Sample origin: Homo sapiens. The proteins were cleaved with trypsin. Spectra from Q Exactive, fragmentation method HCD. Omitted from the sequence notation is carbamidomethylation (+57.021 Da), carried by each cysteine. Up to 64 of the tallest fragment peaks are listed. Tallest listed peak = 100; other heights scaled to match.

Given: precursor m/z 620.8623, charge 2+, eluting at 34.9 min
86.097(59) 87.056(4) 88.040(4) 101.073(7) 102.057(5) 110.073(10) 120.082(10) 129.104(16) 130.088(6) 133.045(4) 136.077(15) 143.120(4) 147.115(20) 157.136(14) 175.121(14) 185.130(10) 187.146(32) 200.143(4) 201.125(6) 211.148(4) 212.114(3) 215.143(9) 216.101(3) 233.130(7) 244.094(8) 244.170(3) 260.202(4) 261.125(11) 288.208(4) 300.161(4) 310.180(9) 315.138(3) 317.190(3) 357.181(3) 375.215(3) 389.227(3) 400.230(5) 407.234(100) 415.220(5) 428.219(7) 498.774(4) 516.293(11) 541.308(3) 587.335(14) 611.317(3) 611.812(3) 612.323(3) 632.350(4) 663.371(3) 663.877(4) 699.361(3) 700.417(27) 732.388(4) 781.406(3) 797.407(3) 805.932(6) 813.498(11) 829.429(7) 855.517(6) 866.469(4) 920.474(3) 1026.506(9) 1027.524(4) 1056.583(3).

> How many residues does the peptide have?
Peptide length = 12 residues.

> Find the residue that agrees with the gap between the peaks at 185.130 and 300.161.
Here the gap is 115.031, a match for aspartate (D) with its residue mass of 115.027.

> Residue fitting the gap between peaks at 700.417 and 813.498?
The spacing comes out at 113.081. That corresponds to leucine or isoleucine (L/I), residue mass 113.084.

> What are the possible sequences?
LADQILAGNAVR
Confidence in the match: firm

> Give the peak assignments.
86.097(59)[immonium L/I] 87.056(4)[immonium N] 88.040(4)[immonium D] 101.073(7)[immonium Q] 102.057(5)[unknown] 110.073(10)[unknown] 120.082(10)[unknown] 129.104(16)[unknown] 130.088(6)[unknown] 133.045(4)[unknown] 136.077(15)[unknown] 143.120(4)[unknown] 147.115(20)[unknown] 157.136(14)[a2] 175.121(14)[y1] 185.130(10)[b2] 187.146(32)[unknown] 200.143(4)[unknown] 201.125(6)[unknown] 211.148(4)[unknown] 212.114(3)[unknown] 215.143(9)[unknown] 216.101(3)[unknown] 233.130(7)[unknown] 244.094(8)[unknown] 244.170(3)[unknown] 260.202(4)[unknown] 261.125(11)[unknown] 288.208(4)[unknown] 300.161(4)[b3] 310.180(9)[unknown] 315.138(3)[unknown] 317.190(3)[unknown] 357.181(3)[internal DQI] 375.215(3)[unknown] 389.227(3)[unknown] 400.230(5)[unknown] 407.234(100)[unknown] 415.220(5)[unknown] 428.219(7)[b4] 498.774(4)[unknown] 516.293(11)[y5] 541.308(3)[b5] 587.335(14)[y6] 611.317(3)[unknown] 611.812(3)[unknown] 612.323(3)[unknown] 632.350(4)[unknown] 663.371(3)[unknown] 663.877(4)[unknown] 699.361(3)[unknown] 700.417(27)[y7] 732.388(4)[unknown] 781.406(3)[unknown] 797.407(3)[unknown] 805.932(6)[unknown] 813.498(11)[y8] 829.429(7)[unknown] 855.517(6)[unknown] 866.469(4)[unknown] 920.474(3)[unknown] 1026.506(9)[unknown] 1027.524(4)[unknown] 1056.583(3)[y10].

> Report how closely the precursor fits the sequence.
By calculation the m/z is 620.8540, which means an error of +13.3 ppm.

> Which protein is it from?
Bystin (BYSL, Q13895), residues 19 to 30.

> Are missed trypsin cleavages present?
The peptide contains none.